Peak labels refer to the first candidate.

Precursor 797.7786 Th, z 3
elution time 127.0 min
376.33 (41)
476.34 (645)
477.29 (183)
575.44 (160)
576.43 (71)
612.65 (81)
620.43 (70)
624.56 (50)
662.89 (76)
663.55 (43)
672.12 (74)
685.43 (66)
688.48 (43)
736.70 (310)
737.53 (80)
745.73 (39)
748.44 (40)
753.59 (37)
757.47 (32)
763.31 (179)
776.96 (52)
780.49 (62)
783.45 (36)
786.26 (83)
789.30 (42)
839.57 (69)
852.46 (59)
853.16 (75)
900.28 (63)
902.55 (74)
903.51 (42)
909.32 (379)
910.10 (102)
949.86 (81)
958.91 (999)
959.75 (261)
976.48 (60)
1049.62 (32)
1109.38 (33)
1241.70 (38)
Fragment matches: [(476.34, "y4"), (575.44, "y5 +V"), (688.48, "y6 +L"), (902.55, "y8 +VD"), (1049.62, "y9 +F"), (624.56, "b4"), (1241.70, "b10"), (672.12, "b11^2+ +T"), (745.73, "b12^2+ +F"), (852.46, "b14^2+ +VD"), (909.32, "b15^2+ +L"), (958.91, "b16^2+ +V"), (1109.38, "b19^2+ +PGF"), (612.65, "b10-18^2+"), (662.89, "b11-18^2+"), (736.70, "b12-18^2+"), (786.26, "b13-18^2+"), (949.86, "b16-18^2+"), (477.29, "y4 iso1"), (576.43, "y5 iso1"), (903.51, "y8 iso1")]
Best hit: (+229.16)-LAPILC(+57.02)DGTATFVDLVPGFR
Conf.: very likely, 90%
Elemental formula: C107[13C]4H176N25[15N]O30S | Theoretical neutral mass: 2390.2871 Da | From protein: Centromere/kinetochore protein zw10 homolog (ZW10, O43264) | Precursor neutral mass: 2390.314 Da | Order taken from the database: L1-I4, L5-A10, V13-D14, P17-F19

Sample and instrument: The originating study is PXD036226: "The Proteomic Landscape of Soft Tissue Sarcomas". Organism: Homo sapiens. The protease used was trypsin. Which instrument and fragmentation? Orbitrap Fusion Lumos and CID. Low-resolution MS/MS; allow 0.5 m/z on fragment masses.